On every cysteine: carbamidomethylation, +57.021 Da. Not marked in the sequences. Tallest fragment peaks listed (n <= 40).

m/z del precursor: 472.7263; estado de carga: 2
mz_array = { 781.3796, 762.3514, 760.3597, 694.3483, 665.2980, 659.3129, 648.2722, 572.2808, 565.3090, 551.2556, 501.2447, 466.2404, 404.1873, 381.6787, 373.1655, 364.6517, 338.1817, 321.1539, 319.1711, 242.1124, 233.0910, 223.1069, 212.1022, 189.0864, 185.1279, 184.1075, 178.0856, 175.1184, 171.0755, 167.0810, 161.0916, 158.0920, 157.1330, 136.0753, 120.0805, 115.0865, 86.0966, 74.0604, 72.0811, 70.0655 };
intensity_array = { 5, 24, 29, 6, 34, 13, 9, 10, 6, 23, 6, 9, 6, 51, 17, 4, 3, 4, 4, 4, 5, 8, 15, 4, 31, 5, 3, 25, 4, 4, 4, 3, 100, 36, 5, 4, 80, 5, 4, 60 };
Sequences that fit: {"YSEVFSGR": "99%"}
Modified residues: none
Molecular formula: C42H61N11O14
Precursor error: -2.0 ppm
Explained intensity: 17%
From protein: Casein kinase II subunit alpha' (CKA2, P19454)
Position in protein: 61-68
Precursor neutral mass: 943.438 Da
Order taken from the database: S6-G7
Labelled peaks:
136.0753,immonium Y
175.1184,y1
466.2404,y4
223.1069,a2
694.3483,y6
565.3090,y5
781.3796,y7
233.0910,b2-H2O
120.0805,immonium F
72.0811,immonium V
319.1711,y3
158.0920,y1-NH3

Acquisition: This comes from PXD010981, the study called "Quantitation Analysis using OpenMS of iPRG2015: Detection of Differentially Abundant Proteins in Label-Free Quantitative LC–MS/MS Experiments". The sample was obtained from Saccharomyces cerevisiae. Sample details: strain: S288c (ATCC 204508); material: tryptic digest of whole cells with spiked-in protein digests; spike-in mixture: sample 1. The proteins were cleaved with trypsin. Fragmentation by HCD; spectra measured on Q Exactive.